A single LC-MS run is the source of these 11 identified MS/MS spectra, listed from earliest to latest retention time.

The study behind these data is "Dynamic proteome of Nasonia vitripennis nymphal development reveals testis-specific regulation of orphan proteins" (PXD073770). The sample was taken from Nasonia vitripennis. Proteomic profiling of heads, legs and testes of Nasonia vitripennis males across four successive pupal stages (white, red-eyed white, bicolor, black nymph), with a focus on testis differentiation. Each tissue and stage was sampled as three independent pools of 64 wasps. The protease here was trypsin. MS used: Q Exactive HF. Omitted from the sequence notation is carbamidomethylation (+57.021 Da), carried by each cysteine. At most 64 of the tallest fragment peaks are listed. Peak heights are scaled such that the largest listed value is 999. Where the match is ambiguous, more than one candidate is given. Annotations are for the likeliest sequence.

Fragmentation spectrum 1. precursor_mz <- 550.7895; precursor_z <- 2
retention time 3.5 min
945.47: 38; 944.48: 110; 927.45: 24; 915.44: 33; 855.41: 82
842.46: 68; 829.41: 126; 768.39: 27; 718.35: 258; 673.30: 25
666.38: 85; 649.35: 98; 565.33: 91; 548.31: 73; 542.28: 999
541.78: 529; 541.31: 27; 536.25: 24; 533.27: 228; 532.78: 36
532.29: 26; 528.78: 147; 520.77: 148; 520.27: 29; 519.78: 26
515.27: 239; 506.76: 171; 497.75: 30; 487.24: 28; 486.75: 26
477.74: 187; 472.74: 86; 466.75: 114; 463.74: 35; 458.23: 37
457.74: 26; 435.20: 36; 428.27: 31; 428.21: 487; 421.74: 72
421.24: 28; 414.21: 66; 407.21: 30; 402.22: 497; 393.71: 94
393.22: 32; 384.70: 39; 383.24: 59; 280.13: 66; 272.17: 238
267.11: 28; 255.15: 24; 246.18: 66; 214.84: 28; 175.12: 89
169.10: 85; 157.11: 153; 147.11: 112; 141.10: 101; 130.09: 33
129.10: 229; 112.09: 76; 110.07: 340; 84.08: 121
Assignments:
175.12 y1+
272.17 y2+
428.27 y3+
565.33 y4+
666.38 y5+
402.22 y6++
466.75 y7++
515.27 y8++
169.10 b2+
435.20 b4+
536.25 b5+
673.30 b6+
829.41 b7+
463.74 b8++
157.11 y1-H2O+
255.15 y2-NH3+
548.31 y4-NH3+
649.35 y5-NH3+
393.22 y6-H2O++
393.71 y6-NH3++
915.44 y7-NH3+
457.74 y7-H2O++
458.23 y7-NH3++
506.76 y8-NH3++
280.13 b3-H2O+
141.10 a2+
407.21 a4+
541.78 precursor-H2O++
542.28 precursor-NH3++
267.11 int(EH)
110.07 H immonium
112.09 R-NH3 immonium
Likeliest peptide: APEHTHRPR
P(correct): 0.99
Molecular formula: C46H73N19O13
Residues the ladder does not order: none

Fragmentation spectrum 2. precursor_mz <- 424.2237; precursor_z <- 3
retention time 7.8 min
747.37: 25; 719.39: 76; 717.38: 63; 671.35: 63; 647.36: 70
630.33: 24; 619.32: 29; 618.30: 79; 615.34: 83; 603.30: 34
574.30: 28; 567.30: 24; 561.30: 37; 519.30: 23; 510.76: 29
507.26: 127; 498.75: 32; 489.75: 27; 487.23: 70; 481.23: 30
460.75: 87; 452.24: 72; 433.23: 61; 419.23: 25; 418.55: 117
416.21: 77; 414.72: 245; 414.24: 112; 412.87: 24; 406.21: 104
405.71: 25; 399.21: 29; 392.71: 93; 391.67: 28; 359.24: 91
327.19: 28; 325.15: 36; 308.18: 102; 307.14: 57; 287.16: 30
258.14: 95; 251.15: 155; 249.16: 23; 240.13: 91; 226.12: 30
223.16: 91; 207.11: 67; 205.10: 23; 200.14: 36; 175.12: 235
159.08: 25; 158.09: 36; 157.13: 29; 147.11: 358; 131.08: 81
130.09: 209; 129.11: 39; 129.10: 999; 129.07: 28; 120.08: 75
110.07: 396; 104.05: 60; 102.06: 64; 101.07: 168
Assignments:
147.11 y1+
406.21 y3+
507.26 y4+
510.76 y8++
567.30 y9++
251.15 b2+
433.23 b7++
498.75 b8++
129.10 y1-H2O+
130.09 y1-NH3+
258.14 y2-NH3+
619.32 b5-NH3+
747.37 b6-NH3+
489.75 b8-H2O++
223.16 a2+
418.55 precursor-NH3+++
101.07 Q immonium
102.06 E immonium
104.05 M immonium
110.07 H immonium
Likeliest peptide: HLKEQQTMQK
P(correct): 0.99
Molecular formula: C53H91N17O17S
Residues the ladder does not order: K3-Q6

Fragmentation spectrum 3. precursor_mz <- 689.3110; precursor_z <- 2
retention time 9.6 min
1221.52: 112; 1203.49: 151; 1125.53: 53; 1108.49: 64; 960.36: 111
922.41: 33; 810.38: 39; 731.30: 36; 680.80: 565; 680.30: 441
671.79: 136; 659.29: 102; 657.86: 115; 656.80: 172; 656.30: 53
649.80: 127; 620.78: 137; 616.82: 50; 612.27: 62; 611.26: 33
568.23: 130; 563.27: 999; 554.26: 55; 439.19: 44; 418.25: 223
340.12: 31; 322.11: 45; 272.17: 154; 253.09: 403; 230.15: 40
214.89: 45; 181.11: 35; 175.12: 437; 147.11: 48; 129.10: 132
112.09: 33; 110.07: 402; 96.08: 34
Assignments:
175.12 y1+
418.25 y3+
810.38 y6+
1125.53 y9+
563.27 y9++
620.78 y10++
253.09 b2+
340.12 b3+
439.19 b4+
568.23 b5+
731.30 b6+
960.36 b8+
1203.49 b10+
922.41 y7-NH3+
1108.49 y9-NH3+
554.26 y9-H2O++
612.27 y10-NH3++
322.11 b3-H2O+
680.30 precursor-H2O++
680.80 precursor-NH3++
110.07 H immonium
112.09 R-NH3 immonium
Likeliest peptide: HDSVEYNDSRR
P(correct): 0.99
Molecular formula: C55H84N20O22
Residues the ladder does not order: N7-D8, S9-R10

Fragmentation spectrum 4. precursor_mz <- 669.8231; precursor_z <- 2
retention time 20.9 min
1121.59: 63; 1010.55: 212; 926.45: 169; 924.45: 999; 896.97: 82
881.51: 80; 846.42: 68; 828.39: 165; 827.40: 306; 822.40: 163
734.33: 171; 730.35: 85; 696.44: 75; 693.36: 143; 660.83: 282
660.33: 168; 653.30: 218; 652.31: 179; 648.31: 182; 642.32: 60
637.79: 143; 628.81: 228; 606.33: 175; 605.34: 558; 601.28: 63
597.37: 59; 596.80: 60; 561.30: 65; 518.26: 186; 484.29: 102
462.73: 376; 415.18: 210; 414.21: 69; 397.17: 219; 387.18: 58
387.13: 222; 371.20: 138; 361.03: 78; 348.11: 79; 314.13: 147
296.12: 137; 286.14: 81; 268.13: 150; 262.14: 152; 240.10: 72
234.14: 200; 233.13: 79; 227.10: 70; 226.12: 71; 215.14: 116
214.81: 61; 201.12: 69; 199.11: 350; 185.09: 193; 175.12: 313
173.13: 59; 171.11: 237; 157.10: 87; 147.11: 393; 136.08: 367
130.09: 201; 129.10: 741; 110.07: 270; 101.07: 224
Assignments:
147.11 y1+
234.14 y2+
730.35 y6+
827.40 y7+
414.21 y7++
924.45 y8+
462.73 y8++
199.11 b2+
286.14 b3+
415.18 b4+
129.10 y1-H2O+
130.09 y1-NH3+
268.13 b3-H2O+
397.17 b4-H2O+
171.11 a2+
296.12 int(PSE-H2O)
314.13 int(PSE)
110.07 H immonium
Likeliest peptide: TPSEPPPDHFSK
P(correct): 0.99
Molecular formula: C60H87N15O20
Residues the ladder does not order: T1-P2, P7-F10

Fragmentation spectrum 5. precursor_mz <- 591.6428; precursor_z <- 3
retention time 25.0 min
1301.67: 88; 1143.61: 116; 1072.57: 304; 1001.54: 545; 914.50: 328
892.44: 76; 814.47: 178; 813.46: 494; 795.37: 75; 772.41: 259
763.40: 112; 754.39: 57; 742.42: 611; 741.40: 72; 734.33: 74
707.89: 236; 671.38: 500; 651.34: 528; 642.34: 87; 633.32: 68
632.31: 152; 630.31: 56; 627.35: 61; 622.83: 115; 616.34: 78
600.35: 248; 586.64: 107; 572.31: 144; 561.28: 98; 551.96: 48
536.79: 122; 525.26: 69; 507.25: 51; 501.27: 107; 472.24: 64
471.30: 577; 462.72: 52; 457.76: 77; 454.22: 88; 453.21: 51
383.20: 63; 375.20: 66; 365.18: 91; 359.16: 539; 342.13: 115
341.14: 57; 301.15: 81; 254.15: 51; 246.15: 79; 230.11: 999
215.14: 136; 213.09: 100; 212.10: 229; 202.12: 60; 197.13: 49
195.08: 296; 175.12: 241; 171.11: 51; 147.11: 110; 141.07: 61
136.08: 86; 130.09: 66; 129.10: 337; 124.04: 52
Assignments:
175.12 y1+
471.30 y4+
600.35 y5+
671.38 y6+
742.42 y7+
813.46 y8+
914.50 y9+
457.76 y9++
1001.54 y10+
501.27 y10++
1072.57 y11+
536.79 y11++
1143.61 y12+
572.31 y12++
622.83 y13++
1301.67 y14+
651.34 y14++
707.89 y15++
772.41 y16++
230.11 b2+
359.16 b3+
472.24 b4+
630.31 b6+
642.34 y14-H2O++
763.40 y16-H2O++
212.10 b2-H2O+
213.09 b2-NH3+
341.14 b3-H2O+
342.13 b3-NH3+
454.22 b4-H2O+
202.12 a2+
171.11 int(IG)
301.15 int(GTAA)
Likeliest peptide: TQEIGTAASTAAAEPAKR
P(correct): 0.99
Molecular formula: C73H125N23O28
Residues the ladder does not order: T1-Q2, P15-K17

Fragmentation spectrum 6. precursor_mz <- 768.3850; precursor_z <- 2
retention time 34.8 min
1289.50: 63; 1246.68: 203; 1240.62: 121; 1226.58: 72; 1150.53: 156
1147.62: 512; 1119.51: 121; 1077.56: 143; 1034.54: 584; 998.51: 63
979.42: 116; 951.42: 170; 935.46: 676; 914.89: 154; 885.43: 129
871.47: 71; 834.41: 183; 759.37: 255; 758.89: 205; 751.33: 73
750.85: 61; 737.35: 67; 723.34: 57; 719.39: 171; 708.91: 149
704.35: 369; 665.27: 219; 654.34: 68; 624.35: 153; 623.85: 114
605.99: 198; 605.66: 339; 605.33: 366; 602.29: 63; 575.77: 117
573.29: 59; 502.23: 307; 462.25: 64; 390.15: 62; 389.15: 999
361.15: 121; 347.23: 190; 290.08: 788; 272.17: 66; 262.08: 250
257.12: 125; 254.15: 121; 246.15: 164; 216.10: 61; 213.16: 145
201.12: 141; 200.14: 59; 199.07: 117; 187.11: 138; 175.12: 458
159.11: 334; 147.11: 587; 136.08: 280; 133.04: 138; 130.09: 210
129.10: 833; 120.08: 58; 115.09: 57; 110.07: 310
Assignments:
147.11 y1+
347.23 y3+
462.25 y4+
719.39 y6+
834.41 y7+
935.46 y8+
1034.54 y9+
1147.62 y10+
1246.68 y11+
623.85 y11++
290.08 b2+
389.15 b3+
502.23 b4+
129.10 y1-H2O+
130.09 y1-NH3+
573.29 y5-H2O+
133.04 a1+
262.08 a2+
361.15 a3+
759.37 precursor-H2O++
201.12 int(VT)
213.16 int(VL)
624.35 y11++ isotope
Likeliest peptide: CEVLVTDKEDSLK
P(correct): 0.99
Molecular formula: C64H110N16O25S
Residues the ladder does not order: C1-E2, K8-E9, S11-L12

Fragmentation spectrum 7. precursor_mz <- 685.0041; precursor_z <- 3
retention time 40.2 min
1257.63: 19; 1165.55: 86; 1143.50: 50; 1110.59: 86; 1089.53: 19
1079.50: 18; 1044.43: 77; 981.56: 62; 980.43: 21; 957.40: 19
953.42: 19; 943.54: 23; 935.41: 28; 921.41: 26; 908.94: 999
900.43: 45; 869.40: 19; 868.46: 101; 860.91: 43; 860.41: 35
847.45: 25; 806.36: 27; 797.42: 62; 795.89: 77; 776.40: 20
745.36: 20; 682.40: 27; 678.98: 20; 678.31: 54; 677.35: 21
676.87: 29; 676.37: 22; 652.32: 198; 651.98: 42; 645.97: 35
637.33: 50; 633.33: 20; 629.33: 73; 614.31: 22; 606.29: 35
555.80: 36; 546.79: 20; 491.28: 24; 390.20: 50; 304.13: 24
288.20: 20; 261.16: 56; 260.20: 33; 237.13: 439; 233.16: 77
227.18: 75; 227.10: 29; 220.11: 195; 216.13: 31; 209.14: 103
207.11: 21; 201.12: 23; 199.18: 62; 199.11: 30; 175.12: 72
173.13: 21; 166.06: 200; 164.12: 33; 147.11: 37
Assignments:
175.12 y1+
288.20 y2+
652.32 y5+
637.33 y11++
745.36 y13++
795.89 y14++
860.41 y15++
908.94 y16++
606.29 y16+++
651.98 y17+++
237.13 b2+
900.43 y16-NH3++
209.14 a2+
199.11 int(PE-CO)
227.10 int(PE)
860.91 y15++ isotope
Likeliest peptide: VHPETSEPVRGPDGFCIR
P(correct): 0.99
Molecular formula: C88H137N27O28S
Residues the ladder does not order: S6-E7, P8-D13, G14-C16

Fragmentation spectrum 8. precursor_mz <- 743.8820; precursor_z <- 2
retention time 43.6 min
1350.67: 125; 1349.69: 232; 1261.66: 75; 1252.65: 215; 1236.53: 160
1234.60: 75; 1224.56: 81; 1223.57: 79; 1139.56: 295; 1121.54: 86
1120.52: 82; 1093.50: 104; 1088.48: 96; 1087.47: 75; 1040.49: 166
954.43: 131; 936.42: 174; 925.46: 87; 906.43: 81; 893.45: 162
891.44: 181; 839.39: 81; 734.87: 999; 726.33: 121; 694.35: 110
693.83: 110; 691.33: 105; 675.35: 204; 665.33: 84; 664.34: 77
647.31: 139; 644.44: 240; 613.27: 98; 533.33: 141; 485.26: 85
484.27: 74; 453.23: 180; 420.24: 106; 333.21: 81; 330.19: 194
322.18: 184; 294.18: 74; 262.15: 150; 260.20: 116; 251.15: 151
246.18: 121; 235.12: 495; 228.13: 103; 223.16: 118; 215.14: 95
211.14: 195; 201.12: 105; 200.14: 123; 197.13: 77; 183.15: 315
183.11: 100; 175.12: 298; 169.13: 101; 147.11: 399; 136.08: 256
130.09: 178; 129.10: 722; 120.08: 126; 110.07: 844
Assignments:
147.11 y1+
246.18 y2+
333.21 y3+
420.24 y4+
533.33 y5+
925.46 y8+
1040.49 y9+
1139.56 y10+
1252.65 y11+
1349.69 y12+
675.35 y12++
235.12 b2+
839.39 b7+
954.43 b8+
129.10 y1-H2O+
130.09 y1-NH3+
1121.54 y10-H2O+
330.19 b3-H2O+
936.42 b8-H2O+
1223.57 b11-H2O+
1224.56 b11-NH3+
734.87 precursor-H2O++
183.11 int(LS-H2O)
183.15 int(PI-CO)
201.12 int(LS)
211.14 int(PI)
110.07 H immonium
136.08 Y immonium
Likeliest peptide: HPIVDNYDLSSVK
P(correct): 0.99
Molecular formula: C66H103N17O22
Residues the ladder does not order: N6-Y7

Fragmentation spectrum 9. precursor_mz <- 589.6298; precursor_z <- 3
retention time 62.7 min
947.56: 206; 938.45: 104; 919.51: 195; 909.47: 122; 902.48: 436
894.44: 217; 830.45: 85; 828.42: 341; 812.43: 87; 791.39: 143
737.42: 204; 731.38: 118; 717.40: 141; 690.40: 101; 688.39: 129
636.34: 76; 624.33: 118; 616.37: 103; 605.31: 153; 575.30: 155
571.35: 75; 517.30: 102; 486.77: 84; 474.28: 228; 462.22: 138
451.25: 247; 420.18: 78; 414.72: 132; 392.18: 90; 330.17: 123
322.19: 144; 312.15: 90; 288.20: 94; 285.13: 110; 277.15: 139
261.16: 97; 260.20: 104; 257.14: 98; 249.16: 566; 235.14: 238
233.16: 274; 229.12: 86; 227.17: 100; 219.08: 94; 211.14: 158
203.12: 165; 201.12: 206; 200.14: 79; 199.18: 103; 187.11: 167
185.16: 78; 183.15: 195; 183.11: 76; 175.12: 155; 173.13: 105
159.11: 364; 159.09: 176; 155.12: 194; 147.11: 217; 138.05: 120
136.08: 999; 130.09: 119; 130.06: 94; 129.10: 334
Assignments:
147.11 y1+
260.20 y2+
605.31 y5+
791.39 y6+
938.45 y7+
129.10 y1-H2O+
130.09 y1-NH3+
235.14 a2+
136.08 Y immonium
159.09 W immonium
Likeliest peptide: YVNTHTLFWACNIK
P(correct): 0.90
Molecular formula: C82H119N21O21S
Residues the ladder does not order: Y1-L7, A10-N12

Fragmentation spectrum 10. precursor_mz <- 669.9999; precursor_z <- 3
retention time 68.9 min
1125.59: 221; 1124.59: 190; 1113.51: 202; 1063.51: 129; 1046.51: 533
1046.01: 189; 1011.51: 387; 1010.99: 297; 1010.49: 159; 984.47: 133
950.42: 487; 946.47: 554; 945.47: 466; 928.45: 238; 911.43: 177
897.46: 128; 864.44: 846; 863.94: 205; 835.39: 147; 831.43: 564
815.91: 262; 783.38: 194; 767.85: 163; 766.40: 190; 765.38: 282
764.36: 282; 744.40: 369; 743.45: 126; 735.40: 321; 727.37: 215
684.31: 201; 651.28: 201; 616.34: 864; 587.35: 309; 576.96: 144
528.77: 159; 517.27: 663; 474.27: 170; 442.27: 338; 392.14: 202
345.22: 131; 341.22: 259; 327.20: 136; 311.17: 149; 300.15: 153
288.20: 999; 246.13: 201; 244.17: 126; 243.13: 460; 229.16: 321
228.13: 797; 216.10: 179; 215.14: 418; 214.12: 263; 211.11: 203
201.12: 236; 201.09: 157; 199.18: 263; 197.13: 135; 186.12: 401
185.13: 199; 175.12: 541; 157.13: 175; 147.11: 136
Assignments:
175.12 y1+
288.20 y2+
517.27 y4+
616.34 y5+
744.40 y6+
831.43 y7+
945.47 y8+
651.28 b5+
764.36 b6+
835.39 b7+
950.42 b8+
1063.51 b9+
727.37 y6-NH3+
928.45 y8-NH3+
300.15 int(IAD)
392.14 int(DFE)
946.47 y8+ isotope
Likeliest peptide: MKDFEIADLNSQVNDLR
P(correct): 0.99
Molecular formula: C85H138N24O30S
Residues the ladder does not order: M1-E5, N14-D15

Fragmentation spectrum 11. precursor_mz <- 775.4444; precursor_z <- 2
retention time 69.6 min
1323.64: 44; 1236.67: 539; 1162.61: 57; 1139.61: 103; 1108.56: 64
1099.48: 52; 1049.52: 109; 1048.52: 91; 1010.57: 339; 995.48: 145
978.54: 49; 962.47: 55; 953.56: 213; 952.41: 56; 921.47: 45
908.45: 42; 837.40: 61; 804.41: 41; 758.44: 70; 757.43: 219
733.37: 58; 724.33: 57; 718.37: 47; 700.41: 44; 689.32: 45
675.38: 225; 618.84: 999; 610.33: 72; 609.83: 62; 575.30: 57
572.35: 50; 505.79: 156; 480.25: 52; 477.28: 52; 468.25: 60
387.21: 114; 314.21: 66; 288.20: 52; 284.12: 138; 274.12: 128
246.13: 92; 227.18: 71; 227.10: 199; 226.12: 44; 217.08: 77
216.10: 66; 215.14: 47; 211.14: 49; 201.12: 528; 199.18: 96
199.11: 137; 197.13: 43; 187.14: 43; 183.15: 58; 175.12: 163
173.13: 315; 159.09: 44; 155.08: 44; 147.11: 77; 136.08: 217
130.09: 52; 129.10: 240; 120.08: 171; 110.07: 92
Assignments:
175.12 y1+
288.20 y2+
572.35 y5+
700.41 y6+
757.43 y7+
953.56 y9+
477.28 y9++
1010.57 y10+
505.79 y10++
1139.61 y11+
1236.67 y12+
618.84 y12++
675.38 y13++
201.12 b2+
314.21 b3+
609.83 y12-H2O++
610.33 y12-NH3++
173.13 a2+
155.08 int(GP)
183.15 int(LP-CO)
197.13 int(PV)
199.11 int(PE-CO)
211.14 int(LP)
227.10 int(PE)
284.12 int(PEG)
480.25 int(PEGPV)
Likeliest peptide: SILPEGPVGQNGILR
P(correct): 0.90
Molecular formula: C68H116N20O21
Residues the ladder does not order: S1-I2, P7-V8, N11-I13
Likely interfering peptide: LLSQISALYEEQR [z=2] - b2+ 227.18, y5+ 724.33, y7+ 908.45, y8+ 995.48, y9+ 1108.56